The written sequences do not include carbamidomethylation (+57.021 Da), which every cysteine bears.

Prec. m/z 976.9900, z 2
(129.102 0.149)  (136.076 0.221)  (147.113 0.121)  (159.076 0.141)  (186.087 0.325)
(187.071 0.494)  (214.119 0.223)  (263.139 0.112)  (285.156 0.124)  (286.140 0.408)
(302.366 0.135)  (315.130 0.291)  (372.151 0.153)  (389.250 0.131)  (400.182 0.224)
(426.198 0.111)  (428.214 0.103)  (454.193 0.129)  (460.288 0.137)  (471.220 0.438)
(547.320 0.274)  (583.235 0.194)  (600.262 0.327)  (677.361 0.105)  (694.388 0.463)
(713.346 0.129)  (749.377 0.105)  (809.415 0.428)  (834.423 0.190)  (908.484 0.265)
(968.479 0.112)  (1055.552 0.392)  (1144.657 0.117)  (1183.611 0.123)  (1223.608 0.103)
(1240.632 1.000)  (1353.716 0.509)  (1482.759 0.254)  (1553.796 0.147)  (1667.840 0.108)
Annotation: 147.113 y1 | 389.250 y3 | 460.288 y4 | 547.320 y5 | 694.388 y6 | 809.415 y7 | 908.484 y8 | 1055.552 y9 | 1183.611 y10 | 1240.632 y11 | 1353.716 y12 | 677.361 y12 2+ | 1482.759 y13 | 1553.796 y14 | 1667.840 y15 | 834.423 y15 2+ | 187.071 b2 | 286.140 b3 | 400.182 b4 | 471.220 b5 | 600.262 b6 | 713.346 b7 | 129.102 y1-H2O | 1223.608 y11-NH3 | 454.193 b5-NH3 | 583.235 b6-NH3 | 159.076 a2 | 968.479 precursor-NH3 2+ | 186.087 internal NA | 214.119 internal VN | 285.156 internal AVN | 315.130 internal NAE | 428.214 internal NAEL
Sequence: DAVNAELGQFVDFSANKK, firm
PTMs: none
Monoisotopic mass: 1951.9640 Da
Error: +0.8 ppm
Matched intensity: 90%
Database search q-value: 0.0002
Cleavage: one end was not made by the enzyme

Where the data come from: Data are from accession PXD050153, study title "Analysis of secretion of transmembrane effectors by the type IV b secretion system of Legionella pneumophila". Organism(s): Legionella pneumophila. Digested with trypsin. Spectra were recorded on Q Exactive using HCD fragmentation.